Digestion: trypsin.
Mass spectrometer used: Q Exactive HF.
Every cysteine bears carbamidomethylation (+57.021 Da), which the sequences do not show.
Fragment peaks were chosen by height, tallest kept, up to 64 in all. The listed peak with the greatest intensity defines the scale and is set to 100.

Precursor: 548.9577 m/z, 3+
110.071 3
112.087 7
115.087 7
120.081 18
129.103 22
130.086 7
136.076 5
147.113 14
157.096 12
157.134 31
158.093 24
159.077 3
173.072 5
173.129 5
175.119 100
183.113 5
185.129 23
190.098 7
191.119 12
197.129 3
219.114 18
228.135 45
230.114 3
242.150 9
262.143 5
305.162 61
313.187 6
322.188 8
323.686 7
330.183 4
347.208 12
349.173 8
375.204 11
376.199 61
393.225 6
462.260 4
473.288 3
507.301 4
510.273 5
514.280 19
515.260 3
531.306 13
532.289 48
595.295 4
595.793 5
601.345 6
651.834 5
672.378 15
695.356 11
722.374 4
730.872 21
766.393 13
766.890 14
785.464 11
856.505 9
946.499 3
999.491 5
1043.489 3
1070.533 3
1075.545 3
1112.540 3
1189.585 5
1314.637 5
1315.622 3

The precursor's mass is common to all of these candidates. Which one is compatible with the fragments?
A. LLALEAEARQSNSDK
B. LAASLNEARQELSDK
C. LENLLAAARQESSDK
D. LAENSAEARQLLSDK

B. Count the b and y ions that match: 4 for A, 13 for B, 4 for C and 8 for D.

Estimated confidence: 0.99
Peak annotations:
112.087  Imm-R-17
129.103  y1-18
130.086  y1-17
147.113  y1
157.134  a2
185.129  b2
262.143  y2
349.173  y3
462.260  y4
595.295  y10^2
595.793  y10^2 M+1
651.834  y11^2
695.356  y12^2
730.872  y13^2
766.393  y14^2
766.890  y14^2 M+1
946.499  y8
1075.545  y9
1189.585  y10